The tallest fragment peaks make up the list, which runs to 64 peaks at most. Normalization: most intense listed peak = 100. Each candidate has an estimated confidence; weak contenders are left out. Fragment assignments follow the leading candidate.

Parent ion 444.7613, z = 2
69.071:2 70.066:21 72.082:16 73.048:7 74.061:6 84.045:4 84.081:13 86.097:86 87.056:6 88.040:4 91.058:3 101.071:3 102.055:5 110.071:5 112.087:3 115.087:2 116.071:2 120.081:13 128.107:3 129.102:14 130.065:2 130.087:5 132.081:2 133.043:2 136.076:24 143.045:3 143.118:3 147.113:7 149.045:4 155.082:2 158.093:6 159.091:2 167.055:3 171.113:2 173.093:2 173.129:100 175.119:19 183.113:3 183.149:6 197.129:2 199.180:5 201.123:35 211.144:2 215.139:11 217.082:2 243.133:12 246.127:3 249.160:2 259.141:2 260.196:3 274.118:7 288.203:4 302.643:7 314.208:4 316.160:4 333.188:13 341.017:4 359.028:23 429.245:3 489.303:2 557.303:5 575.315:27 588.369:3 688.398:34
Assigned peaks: {"175.119": "y1 +R", "333.188": "y3 +GT", "575.315": "y5 +EL", "688.398": "y6 +L", "201.123": "b2 +SL", "314.208": "b3 +L", "158.093": "y1-NH3", "259.141": "y2-NH3", "316.160": "y3-NH3", "429.245": "y4-NH3", "557.303": "y5-H2O", "183.113": "b2-H2O", "173.129": "a2", "143.118": "int(LG-CO)", "171.113": "int(LG)", "215.139": "int(LE-CO)", "243.133": "int(LE)", "74.061": "Imm-T", "84.045": "Imm-E-H2O", "86.097": "Imm-L/I", "102.055": "Imm-E", "112.087": "Imm-R-NH3"}
Likeliest peptide: SLLELGTR
Match probability: 0.98
Close rivals: none
Mods: none
Elemental formula: C38H69N11O13
Calculated monoisotopic mass: 887.5076 Da
Intensity explained: 61%
Protein match: WW domain binding protein 2 (EmuJ_000689500, A0A068YAR9)
Protein's organism: Echinococcus multilocularis
Precursor neutral mass: 887.508 Da
Order not fixed by the main ion series: S1-L2, E4-L5, G6-T7

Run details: The sample is from Echinococcus multilocularis. The study characterises the proteome of in vitro grown Echinococcus multilocularis metacestodes, comparing vesicle tissue, vesicle fluid and conditioned culture medium, plus vesicle fluid from infected mice, and uses targeted proteomics to follow uptake of HA-tagged antigen B subunits. Proteins were proteolysed with trypsin. The data were collected using HCD fragmentation.